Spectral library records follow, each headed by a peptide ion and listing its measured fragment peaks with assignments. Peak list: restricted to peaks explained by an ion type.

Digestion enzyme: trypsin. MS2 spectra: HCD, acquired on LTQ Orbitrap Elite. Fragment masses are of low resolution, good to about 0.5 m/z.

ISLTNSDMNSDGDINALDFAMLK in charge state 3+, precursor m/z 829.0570
183.16 / 21 b2-18 | 260.15 / 25 y2 | 296.20 / 20 b3-18 | 391.25 / 25 y3 | 415.23 / 20 b4 | 462.27 / 14 y4 | 609.37 / 29 y5 | 724.46 / 67 y6 |
725.37 / 21 y6 M+1 | 837.50 / 76 y7 | 838.49 / 29 y7 M+1 | 908.58 / 44 y8 | 909.53 / 28 y8 M+1 | 1022.57 / 100 y9 | 1023.51 / 62 y9 M+1 | 1135.66 / 17 y10 |
1350.65 / 45 b13 | 1351.58 / 19 b13 M+1
Estimated probability: 0.99

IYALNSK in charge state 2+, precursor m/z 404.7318
129.12 / 17 y1-18 | 136.07 / 94 imm Y | 147.08 / 35 y1 | 216.17 / 6 y2-18 | 234.17 / 25 y2 | 249.18 / 69 a2 | 277.18 / 12 b2 | 331.18 / 18 y3-17 or b3-17 |
348.17 / 47 y3 or b3 | 461.29 / 23 y4 or b4 | 514.37 / 5 y5-18 | 515.28 / 5 y5-17 | 532.36 / 100 y5 | 533.35 / 23 y5 M+1 | 677.35 / 4 y6-18 | 678.36 / 6 y6-17 |
695.45 / 68 y6 | 696.42 / 21 y6 M+1
Estimated probability: 0.99

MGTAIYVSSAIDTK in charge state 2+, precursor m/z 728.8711
136.12 / 6 imm Y | 147.13 / 10 y1 | 189.11 / 10 b2 | 248.16 / 26 y2 | 272.16 / 26 b3-18 | 290.12 / 26 b3 | 333.11 / 11 a4 | 343.18 / 46 b4-18 |
361.19 / 36 b4 | 362.19 / 4 b4 M+1 | 363.22 / 22 y3 | 446.32 / 20 a5 | 456.16 / 12 b5-18 | 458.27 / 7 y4-18 | 474.28 / 20 b5 | 476.33 / 16 y4 |
547.29 / 8 y5 | 634.37 / 16 y6 | 637.28 / 6 b6 | 703.38 / 4 y7-18 | 721.38 / 50 y7 | 722.28 / 15 y7 M+1 | 736.40 / 8 b7 | 820.53 / 51 y8 |
821.43 / 11 y8 M+1 | 965.50 / 5 y9-18 | 983.57 / 100 y9 | 984.58 / 40 y9 M+1 | 1096.66 / 38 y10 | 1097.66 / 18 y10 M+1 | 1167.67 / 14 y11 | 1168.66 / 5 y11 M+1 |
1325.79 / 5 y13
Estimated probability: 0.99

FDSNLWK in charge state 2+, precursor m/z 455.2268
129.05 / 39 y1-18 | 147.09 / 45 y1 | 159.10 / 23 imm W | 235.13 / 62 a2 | 263.12 / 37 b2 | 315.17 / 38 y2-18 | 333.22 / 70 y2 | 543.34 / 9 y4-17 |
647.38 / 95 y5 | 648.39 / 31 y5 M+1 | 744.41 / 20 y6-18 | 762.46 / 100 y6
Estimated probability: 0.99

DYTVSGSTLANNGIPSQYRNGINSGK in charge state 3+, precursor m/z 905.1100
251.08 / 20 a2 | 279.05 / 14 b2 | 362.12 / 27 b3-18 | 363.12 / 5 b3-18 M+1 | 380.20 / 16 b3 | 381.17 / 4 b3 M+1 | 405.23 / 2 y4 | 461.17 / 14 b4-18 |
462.24 / 4 b4-18 M+1 | 479.27 / 3 b4 | 548.30 / 4 b5-18 | 566.24 / 3 b5 | 661.05 / 35 y12(2+) | 803.08 / 6 y15(2+) | 860.18 / 14 y16(2+) | 895.73 / 24 y17(2+) |
952.23 / 15 y18(2+) | 1002.84 / 14 y19(2+) | 1046.41 / 14 y20(2+) | 1074.87 / 39 y21(2+) | 1109.45 / 11 b11 | 1110.29 / 8 b11 M+1 | 1118.42 / 100 y22(2+) | 1167.97 / 20 y23(2+) |
1218.54 / 12 y24(2+) | 1320.78 / 21 y12 | 1321.73 / 15 y12 M+1
Estimated probability: 0.99